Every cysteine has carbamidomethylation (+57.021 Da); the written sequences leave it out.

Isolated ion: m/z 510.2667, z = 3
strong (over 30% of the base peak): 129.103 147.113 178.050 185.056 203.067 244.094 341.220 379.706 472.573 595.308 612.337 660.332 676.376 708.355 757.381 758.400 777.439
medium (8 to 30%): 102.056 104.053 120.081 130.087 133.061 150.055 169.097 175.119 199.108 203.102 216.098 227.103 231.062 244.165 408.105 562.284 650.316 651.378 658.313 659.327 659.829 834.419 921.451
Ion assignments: 102.056 = E immonium, 129.103 = y1-18, 130.087 = y1-17, 147.113 = y1, 379.706 = y7^2, 472.573 = y13^3, 562.284 = y5, 595.308 = y11^2, 659.829 = y12^2, 660.332 = y12^2 isotope, 708.355 = y13^2, 758.400 = y7
Best hit: IPETSDKPVESQAK
Estimated probability: 90%
Mods: none; Molecular formula: C65H109N17O25; Calculated mass: 1527.7781 Da; Bond coverage: 6 of 13; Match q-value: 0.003; From protein: non-specific serine/threonine protein kinase (SLK, E1BQV7); Species: Gallus gallus; Order not shown by the fragments: T4-K7, P8-V9, E10-A13

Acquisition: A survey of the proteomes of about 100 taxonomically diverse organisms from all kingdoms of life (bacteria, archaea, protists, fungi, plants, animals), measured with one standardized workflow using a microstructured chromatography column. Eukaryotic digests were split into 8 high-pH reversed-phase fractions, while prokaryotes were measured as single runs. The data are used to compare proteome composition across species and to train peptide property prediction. Recorded for this sample: organism: Gallus gallus; fraction: high-pH fraction 7. Peptides were generated by digestion with trypsin. Data were collected with HCD fragmentation on Q Exactive.